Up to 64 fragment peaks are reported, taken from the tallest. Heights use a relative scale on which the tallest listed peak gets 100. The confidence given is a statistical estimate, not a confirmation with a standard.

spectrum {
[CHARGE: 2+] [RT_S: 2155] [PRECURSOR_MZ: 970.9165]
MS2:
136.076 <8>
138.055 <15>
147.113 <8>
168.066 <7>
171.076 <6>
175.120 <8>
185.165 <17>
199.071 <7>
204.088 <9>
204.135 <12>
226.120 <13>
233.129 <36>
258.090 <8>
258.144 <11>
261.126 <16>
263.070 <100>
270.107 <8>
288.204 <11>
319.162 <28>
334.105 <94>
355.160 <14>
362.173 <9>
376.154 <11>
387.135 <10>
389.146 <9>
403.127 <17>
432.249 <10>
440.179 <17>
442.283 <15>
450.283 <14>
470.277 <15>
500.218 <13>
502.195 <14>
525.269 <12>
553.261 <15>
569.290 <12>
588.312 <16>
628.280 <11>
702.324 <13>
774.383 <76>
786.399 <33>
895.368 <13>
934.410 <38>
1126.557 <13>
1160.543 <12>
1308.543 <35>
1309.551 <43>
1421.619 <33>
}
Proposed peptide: M(+15.99)DASVIC(+57.02)DVC(+57.02)PC(+57.02)ELQK [0.90]
Formula: C77H129N21O29S4
Calculated monoisotopic mass: 1939.8148 Da
Error: +1.9 ppm
Cleavages seen: 7 of 15
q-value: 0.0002
From protein: Integrin beta-4 (Itgb4, A2A863)
Fragment matches: {"147.113": "y1", "199.071": "b2-CH4SO", "258.090": "C(+57.02)P internal", "258.144": "y2-NH3", "263.070": "b2", "270.107": "b3-CH4SO", "334.105": "b3", "387.135": "PC(+57.02)E internal", "389.146": "IC(+57.02)D internal", "403.127": "b4-H2O", "500.218": "PC(+57.02)EL internal", "502.195": "b5-H2O", "569.290": "b6-CH4SO", "628.280": "PC(+57.02)ELQ internal", "774.383": "y6", "934.410": "y7", "1308.543": "y10", "1309.551": "y10 iso1", "1421.619": "y11"}

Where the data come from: Biological source: Mus musculus. EVs isolated from conditioned media of GAN-KP cells; proteins analysed by LC-MS/MS on a Q Exactive and searched against SwissProt Mus musculus. Sample details: strain: GAN-KP gastric cancer cells; material: extracellular vesicles from conditioned medium. The peptides result from digestion with trypsin. Measurements were performed with Q Exactive as the instrument.